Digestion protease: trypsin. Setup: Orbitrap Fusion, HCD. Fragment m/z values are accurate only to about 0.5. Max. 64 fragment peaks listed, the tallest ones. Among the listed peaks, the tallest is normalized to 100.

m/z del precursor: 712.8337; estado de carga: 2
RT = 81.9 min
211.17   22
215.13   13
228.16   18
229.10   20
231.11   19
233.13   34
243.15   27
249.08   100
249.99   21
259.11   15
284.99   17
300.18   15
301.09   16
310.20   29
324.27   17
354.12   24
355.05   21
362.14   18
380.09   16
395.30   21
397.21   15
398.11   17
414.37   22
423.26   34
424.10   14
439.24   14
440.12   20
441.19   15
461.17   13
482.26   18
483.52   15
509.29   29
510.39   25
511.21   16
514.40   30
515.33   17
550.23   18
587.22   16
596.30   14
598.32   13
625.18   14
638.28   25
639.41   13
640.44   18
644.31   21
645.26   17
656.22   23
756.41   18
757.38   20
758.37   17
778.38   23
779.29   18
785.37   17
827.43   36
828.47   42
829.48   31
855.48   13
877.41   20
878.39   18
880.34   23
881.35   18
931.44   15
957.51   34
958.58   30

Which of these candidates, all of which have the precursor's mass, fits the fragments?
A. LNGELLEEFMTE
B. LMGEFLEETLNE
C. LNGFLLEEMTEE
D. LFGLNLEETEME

Answer: A (LNGELLEEFMTE). The b and y ion matches total 8 for A, 0 for B, 5 for C and 3 for D.

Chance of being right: 99%
Peaks accounted for:
249.08	y2
380.09	y3
656.22	y5
785.37	y6
228.16	b2
284.99	b3
640.44	b6
231.11	y2-H2O
362.14	y3-H2O
211.17	b2-NH3
397.21	b4-NH3
509.29	b5-H2O
880.34	b8-H2O or y7-H2O